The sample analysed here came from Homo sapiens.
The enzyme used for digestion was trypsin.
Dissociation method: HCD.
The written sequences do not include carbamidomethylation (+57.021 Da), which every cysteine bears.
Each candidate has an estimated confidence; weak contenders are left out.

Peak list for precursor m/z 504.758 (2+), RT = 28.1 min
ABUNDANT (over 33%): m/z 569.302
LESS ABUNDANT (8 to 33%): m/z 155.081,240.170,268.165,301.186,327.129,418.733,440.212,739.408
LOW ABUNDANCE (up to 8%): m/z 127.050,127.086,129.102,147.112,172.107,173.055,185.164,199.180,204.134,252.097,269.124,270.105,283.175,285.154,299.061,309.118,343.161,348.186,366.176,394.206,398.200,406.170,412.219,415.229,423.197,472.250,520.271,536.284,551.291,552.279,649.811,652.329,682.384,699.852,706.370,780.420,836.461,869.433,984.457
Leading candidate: GDPGIPGNPGK
Assignment confidence: 99%
PTMs: none
Elemental formula: C43H69N13O15
Matched intensity: 85%
Protein match: Complement C1q subcomponent subunit B (C1QB, P02746)
Species: Homo sapiens
Order not shown by the fragments: G1-D2
Marked peaks: 147.11 -> y1 +K | 204.13 -> y2 +G | 301.19 -> y3 +P | 415.23 -> y4 +N | 472.25 -> y5 +G | 569.30 -> y6 +P | 285.15 -> y6^2 | 682.38 -> y7 +I | 739.41 -> y8 +G | 836.46 -> y9 +P | 418.73 -> y9^2 | 173.06 -> b2 +GD | 270.11 -> b3 +P | 327.13 -> b4 +G | 440.21 -> b5 +I | 129.10 -> y1-H2O | 283.18 -> y3-H2O | 398.20 -> y4-NH3 | 552.28 -> y6-NH3 | 252.10 -> b3-H2O | 309.12 -> b4-H2O | 412.22 -> a5 | 127.09 -> int PG-CO | 155.08 -> int PG | 268.17 -> int PGI | 269.12 -> int PGN | 366.18 -> int PGNP | 423.20 -> int PGNPG | 536.28 -> int PGIPGN